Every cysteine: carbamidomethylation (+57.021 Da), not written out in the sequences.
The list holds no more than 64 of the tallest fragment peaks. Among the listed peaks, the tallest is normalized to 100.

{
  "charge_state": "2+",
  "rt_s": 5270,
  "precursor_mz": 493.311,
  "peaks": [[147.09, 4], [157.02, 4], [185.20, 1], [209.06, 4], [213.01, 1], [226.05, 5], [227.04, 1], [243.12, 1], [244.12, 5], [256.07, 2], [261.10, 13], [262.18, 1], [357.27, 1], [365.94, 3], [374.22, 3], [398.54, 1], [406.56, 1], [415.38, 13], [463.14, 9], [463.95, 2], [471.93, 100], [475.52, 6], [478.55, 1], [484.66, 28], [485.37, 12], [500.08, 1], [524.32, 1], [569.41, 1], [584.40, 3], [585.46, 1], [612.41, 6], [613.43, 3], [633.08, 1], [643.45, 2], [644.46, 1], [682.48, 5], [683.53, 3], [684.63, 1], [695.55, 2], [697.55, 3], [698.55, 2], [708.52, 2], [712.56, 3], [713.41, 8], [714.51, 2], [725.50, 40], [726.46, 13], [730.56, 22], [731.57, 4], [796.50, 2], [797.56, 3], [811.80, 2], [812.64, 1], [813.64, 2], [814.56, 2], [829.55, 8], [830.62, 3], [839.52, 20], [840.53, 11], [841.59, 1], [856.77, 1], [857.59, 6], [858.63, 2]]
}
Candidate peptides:
* (+43.01)-LVSRLINK (confidence 85%)
PTMs: carbamylation on the N-terminus | Chemical formula: C43H80N14O12 | Theoretical neutral mass: 984.6080 Da | Share of listed intensity explained: 53% | Bond coverage: 6 of 7 | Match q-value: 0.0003 | Protein: Small ribosomal subunit protein uS7 (rpsG, P21469) | Protein positions: 22-29 | Species: Bacillus subtilis | Measured neutral mass: 984.607 Da | Residues the ladder does not order: R4-L5
Marked peaks:
mz,ion
147.09,y1
157.02,b1
256.07,b2
261.10,y2
365.94,y6++
374.22,y3
415.38,y7++
484.66,p-H2O++
584.40,a5
612.41,b5
613.43,b5 M+1
643.45,y5
644.46,y5 M+1
697.55,a6
708.52,b6-NH3
713.41,y6-NH3
714.51,y6-NH3 M+1
725.50,b6
726.46,b6 M+1
730.56,y6
731.57,y6 M+1
829.55,y7
830.62,y7 M+1
839.52,b7
840.53,b7 M+1

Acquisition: The sample derives from Bacillus subtilis subsp. subtilis str. 168. Sample conditions: strain: 168 trp+; material: cells; extract: Lys-C digest; method: LTQ Orbitrap Elite, CID. Ion dissociation was performed by CID. Fragment tolerance: 0.5 m/z.